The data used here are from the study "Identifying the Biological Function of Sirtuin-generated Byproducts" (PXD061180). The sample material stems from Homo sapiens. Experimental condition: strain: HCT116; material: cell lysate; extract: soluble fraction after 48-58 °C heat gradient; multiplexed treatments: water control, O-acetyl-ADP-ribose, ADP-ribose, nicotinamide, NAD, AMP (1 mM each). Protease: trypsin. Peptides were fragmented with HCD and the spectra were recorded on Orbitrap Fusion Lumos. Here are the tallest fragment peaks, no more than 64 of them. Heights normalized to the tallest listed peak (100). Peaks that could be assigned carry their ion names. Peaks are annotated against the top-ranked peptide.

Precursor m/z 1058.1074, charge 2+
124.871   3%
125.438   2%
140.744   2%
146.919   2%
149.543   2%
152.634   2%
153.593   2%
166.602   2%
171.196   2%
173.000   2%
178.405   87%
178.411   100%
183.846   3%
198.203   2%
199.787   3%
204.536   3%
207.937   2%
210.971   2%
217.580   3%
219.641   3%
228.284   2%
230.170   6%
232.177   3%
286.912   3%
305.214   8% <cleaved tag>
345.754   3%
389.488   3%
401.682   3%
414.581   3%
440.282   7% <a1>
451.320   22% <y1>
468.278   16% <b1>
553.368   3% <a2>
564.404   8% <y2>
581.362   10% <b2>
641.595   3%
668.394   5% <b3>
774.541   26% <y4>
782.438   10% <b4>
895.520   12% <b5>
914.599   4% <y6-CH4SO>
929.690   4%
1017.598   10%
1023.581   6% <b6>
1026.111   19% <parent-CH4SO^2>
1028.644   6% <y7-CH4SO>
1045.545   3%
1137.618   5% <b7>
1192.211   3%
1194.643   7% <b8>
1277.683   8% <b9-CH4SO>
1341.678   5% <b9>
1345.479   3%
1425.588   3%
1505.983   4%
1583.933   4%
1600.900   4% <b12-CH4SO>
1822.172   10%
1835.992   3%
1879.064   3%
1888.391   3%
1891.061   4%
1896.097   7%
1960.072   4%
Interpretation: (tmtpro)-YLSNLQNGM(ox)PLLK(tmtpro)
Certainty: 99%
Molecular formula: C83[13C]14H161N19[15N]4O26S
Precursor mass error: -2.5 ppm
Matched intensity: 37%
Backbone bonds with an ion: 11 of 12
Species: Homo sapiens
Order taken from the database: P10-L11